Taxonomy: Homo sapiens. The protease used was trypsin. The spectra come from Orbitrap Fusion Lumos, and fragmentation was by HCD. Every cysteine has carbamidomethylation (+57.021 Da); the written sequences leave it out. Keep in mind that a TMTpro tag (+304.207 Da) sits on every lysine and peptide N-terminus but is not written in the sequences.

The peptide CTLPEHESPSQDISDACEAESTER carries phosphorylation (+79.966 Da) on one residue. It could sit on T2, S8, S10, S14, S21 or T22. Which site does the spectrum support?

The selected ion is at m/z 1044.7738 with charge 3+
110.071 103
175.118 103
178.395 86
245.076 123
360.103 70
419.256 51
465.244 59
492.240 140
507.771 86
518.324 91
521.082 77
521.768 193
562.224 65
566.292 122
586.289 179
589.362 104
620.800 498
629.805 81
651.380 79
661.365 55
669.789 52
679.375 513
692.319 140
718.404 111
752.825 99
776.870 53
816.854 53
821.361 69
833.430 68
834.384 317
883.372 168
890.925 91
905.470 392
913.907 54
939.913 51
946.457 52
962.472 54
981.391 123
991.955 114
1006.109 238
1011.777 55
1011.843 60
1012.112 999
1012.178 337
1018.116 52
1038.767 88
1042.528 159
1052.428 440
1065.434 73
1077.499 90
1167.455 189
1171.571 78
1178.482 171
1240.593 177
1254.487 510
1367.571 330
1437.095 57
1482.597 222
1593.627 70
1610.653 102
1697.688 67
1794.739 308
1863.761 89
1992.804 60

Judged by b8^2 at 669.789, y15 at 1697.688 and y16 at 1794.739, the fit is to S8 and not to S10. b6^2 at 521.768, b3 at 679.375 and b5 at 905.470 will fit S8 but will not fit T2. Fits S8, not S14: y11 at 1254.487, y12 at 1367.571 and y16 at 1794.739. S8 bears the modification, and the peptide is CTLPEHES[+79.9663]PSQDISDACEAESTER.

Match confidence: very high, 99%
Fragment annotation: 175.118 [y1], 492.240 [y4], 692.319 [y6], 821.361 [y7], 981.391 [y8], 1052.428 [y9], 1167.455 [y10], 1254.487 [y11], 1367.571 [y12], 1482.597 [y13], 1610.653 [y14], 1697.688 [y15], 1794.739 [y16], 465.244 [b1], 566.292 [b2], 679.375 [b3], 905.470 [b5], 1042.528 [b6], 521.768 [b6^2], 1171.571 [b7], 586.289 [b7^2], 669.789 [b8^2], 883.372 [b12^2], 939.913 [b13^2], 1593.627 [y14-NH3], 1863.761 [y17-H3PO4], 1992.804 [y18-H3PO4], 1065.434 [y19-H3PO4^2], 1178.482 [y21-H3PO4^2], 661.365 [b3-H2O], 1240.593 [b8-H3PO4], 620.800 [b8-H3PO4^2], 752.825 [b10-H2O^2], 776.870 [b11-H3PO4^2], 816.854 [b11-H2O^2], 834.384 [b12-H3PO4^2], 890.925 [b13-H3PO4^2], 991.955 [b15-H3PO4^2], 651.380 [a3], 1012.112 [parent-H3PO4^3], 1038.767 [parent-H2O^3], 110.071 [H immonium]